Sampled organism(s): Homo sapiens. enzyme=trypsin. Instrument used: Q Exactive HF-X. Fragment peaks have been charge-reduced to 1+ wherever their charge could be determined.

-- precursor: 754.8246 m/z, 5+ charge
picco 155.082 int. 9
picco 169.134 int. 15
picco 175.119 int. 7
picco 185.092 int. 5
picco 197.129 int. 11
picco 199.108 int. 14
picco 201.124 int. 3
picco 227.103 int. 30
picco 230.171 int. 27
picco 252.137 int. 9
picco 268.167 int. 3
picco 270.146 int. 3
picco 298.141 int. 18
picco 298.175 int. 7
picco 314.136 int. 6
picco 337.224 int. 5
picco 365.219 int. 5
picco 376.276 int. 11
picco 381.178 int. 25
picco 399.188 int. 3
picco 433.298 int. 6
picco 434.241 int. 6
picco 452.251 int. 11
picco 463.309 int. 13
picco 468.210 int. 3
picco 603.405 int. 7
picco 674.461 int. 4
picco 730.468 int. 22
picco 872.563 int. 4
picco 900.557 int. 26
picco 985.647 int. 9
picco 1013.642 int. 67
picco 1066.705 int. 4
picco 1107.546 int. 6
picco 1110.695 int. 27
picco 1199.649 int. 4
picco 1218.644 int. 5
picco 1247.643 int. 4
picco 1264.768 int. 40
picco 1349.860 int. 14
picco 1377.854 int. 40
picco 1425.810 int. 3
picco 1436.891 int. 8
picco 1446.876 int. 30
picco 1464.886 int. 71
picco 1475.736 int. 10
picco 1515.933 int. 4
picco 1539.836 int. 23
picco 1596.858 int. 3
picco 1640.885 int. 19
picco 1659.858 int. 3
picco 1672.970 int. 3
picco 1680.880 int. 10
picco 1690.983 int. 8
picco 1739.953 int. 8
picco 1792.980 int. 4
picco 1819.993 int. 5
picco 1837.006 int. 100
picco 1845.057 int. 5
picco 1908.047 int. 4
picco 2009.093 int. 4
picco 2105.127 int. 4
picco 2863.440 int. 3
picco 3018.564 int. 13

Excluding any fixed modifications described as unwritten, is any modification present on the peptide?
Yes, the peptide is modified: a TMT 6/10/11-plex tag on the N-terminus, a TMT 6/10/11-plex tag on K2 and a TMT 6/10/11-plex tag on K31.

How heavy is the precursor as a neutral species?
3769.087 Da, i.e. (m/z − 1.00728) × 5.

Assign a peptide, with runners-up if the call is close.
[+229.1629]-SK[+229.1629]PELPPGLSPEATAPVTPSRPEGGEPGLSK[+229.1629] (prob. 99%)

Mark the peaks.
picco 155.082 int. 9 [internal-PG]
picco 169.134 int. 15 [internal-PV-CO]
picco 175.119 int. 7 [?]
picco 185.092 int. 5 [internal-SP]
picco 197.129 int. 11 [internal-PV]
picco 199.108 int. 14 [internal-TP]
picco 201.124 int. 3 [internal-LS]
picco 227.103 int. 30 [internal-PE]
picco 230.171 int. 27 [whole tag]
picco 252.137 int. 9 [internal-PPG]
picco 268.167 int. 3 [internal-PGL]
picco 270.146 int. 3 [internal-TAP]
picco 298.141 int. 18 [internal-PEA]
picco 298.175 int. 7 [internal-LSP]
picco 314.136 int. 6 [internal-SPE]
picco 337.224 int. 5 [?]
picco 365.219 int. 5 [internal-LPPG]
picco 376.276 int. 11 [y1]
picco 381.178 int. 25 [?]
picco 399.188 int. 3 [internal-PEAT]
picco 433.298 int. 6 [?]
picco 434.241 int. 6 [?]
picco 452.251 int. 11 [internal-PPGLS]
picco 463.309 int. 13 [y2]
picco 468.210 int. 3 [?]
picco 603.405 int. 7 [?]
picco 674.461 int. 4 [b2]
picco 730.468 int. 22 [y5]
picco 872.563 int. 4 [a4]
picco 900.557 int. 26 [b4]
picco 985.647 int. 9 [a5]
picco 1013.642 int. 67 [b5]
picco 1066.705 int. 4 [?]
picco 1107.546 int. 6 [?]
picco 1110.695 int. 27 [b6]
picco 1199.649 int. 4 [y10]
picco 1218.644 int. 5 [?]
picco 1247.643 int. 4 [?]
picco 1264.768 int. 40 [b8]
picco 1349.860 int. 14 [a9]
picco 1377.854 int. 40 [b9]
picco 1425.810 int. 3 [?]
picco 1436.891 int. 8 [a10]
picco 1446.876 int. 30 [b10-H2O]
picco 1464.886 int. 71 [b10]
picco 1475.736 int. 10 [?]
picco 1515.933 int. 4 [?]
picco 1539.836 int. 23 [y13]
picco 1596.858 int. 3 [?]
picco 1640.885 int. 19 [y14]
picco 1659.858 int. 3 [?]
picco 1672.970 int. 3 [b12-H2O]
picco 1680.880 int. 10 [?]
picco 1690.983 int. 8 [b12]
picco 1739.953 int. 8 [y15]
picco 1792.980 int. 4 [?]
picco 1819.993 int. 5 [y16-NH3]
picco 1837.006 int. 100 [y16]
picco 1845.057 int. 5 [b14-H2O]
picco 1908.047 int. 4 [y17]
picco 2009.093 int. 4 [y18]
picco 2105.127 int. 4 [?]
picco 2863.440 int. 3 [?]
picco 3018.564 int. 13 [?]